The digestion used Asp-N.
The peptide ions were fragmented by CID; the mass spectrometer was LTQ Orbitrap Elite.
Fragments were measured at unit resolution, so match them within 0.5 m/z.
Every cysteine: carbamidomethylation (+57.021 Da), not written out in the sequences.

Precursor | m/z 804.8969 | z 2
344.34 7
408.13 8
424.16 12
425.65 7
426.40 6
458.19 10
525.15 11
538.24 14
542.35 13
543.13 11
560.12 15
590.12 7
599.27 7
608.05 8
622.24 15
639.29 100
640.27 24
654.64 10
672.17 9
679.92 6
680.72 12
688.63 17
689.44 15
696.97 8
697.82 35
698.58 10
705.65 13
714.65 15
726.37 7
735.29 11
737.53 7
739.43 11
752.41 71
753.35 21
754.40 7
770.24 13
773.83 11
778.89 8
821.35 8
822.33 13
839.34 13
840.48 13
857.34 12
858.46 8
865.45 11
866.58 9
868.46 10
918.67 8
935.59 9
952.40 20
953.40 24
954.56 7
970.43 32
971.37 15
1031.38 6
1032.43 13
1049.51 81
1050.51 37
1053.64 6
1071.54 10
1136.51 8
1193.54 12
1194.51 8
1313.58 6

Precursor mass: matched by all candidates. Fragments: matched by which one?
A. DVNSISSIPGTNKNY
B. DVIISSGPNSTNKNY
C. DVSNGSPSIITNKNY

C fits best. Match counts for b and y ions: 9 for A, 11 for B and 18 for C.

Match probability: 99%
Annotated peaks: y3+ (424.16); y9++ (525.15); y4+ (538.24); b6+ (560.12); y5-NH3+ (622.24); y5+ (639.29); y5+ 13C (640.27); y13++ (697.82); b8-H2O+ (726.37); y6-NH3+ (735.29); y6+ (752.41); y6+ 13C (753.35); b9-H2O+ (839.34); b9+ (857.34); b9+ 13C (858.46); y7+ (865.45); y8+ or b10-H2O+ (952.40); b10-NH3+ (953.40); b10-NH3+ 13C (954.56); b10+ (970.43); b10+ 13C (971.37); y9-H2O+ (1031.38); y9+ (1049.51); y9+ 13C (1050.51); b11+ (1071.54); y10+ (1136.51); y11+ (1193.54); y11+ 13C (1194.51); b13+ (1313.58)